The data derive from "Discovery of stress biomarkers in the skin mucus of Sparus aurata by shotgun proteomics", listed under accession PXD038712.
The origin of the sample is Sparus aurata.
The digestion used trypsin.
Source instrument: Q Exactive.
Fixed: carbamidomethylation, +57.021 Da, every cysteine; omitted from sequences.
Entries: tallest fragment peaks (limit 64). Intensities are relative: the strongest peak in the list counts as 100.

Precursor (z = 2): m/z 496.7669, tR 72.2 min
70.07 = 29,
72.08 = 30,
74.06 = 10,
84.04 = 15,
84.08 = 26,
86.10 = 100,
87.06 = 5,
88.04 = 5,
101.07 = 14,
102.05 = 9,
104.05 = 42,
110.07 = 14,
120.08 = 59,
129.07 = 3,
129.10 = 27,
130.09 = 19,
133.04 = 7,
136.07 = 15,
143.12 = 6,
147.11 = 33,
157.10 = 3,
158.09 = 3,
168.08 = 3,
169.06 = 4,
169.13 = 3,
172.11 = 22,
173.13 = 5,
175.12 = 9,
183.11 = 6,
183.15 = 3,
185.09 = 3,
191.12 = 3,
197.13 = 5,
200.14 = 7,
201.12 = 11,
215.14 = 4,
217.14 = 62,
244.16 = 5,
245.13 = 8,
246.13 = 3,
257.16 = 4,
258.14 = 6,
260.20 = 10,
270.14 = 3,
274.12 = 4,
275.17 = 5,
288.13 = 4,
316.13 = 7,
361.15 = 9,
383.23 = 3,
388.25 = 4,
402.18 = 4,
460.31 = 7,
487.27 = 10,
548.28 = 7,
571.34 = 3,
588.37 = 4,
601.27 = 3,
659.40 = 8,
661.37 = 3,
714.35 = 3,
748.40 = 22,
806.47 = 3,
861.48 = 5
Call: MLSLCLQK, probability 0.70 or MISLCLQK, probability 0.30
I/L variants: identical fragment masses.
Explained peaks, assuming the first: y1 at 147.11, y2 at 275.17, y3 at 388.25, y4 at 548.28, y5 at 661.37, y6 at 748.40, y7 at 861.48, b2 at 245.13, y1-H2O at 129.10, y1-NH3 at 130.09, y2-H2O at 257.16, y2-NH3 at 258.14, a2 at 217.14, int(LS-CO) at 173.13, int(LS-H2O) at 183.11, int(LS) at 201.12, int(LC-CO) at 246.13, int(LC) at 274.12, int(SLC) at 361.15, int(CLQ) at 402.18, immonium Q-NH3 at 84.04, immonium K-NH3 at 84.08, immonium L/I at 86.10, immonium Q at 101.07, immonium M at 104.05, immonium C(cam) at 133.04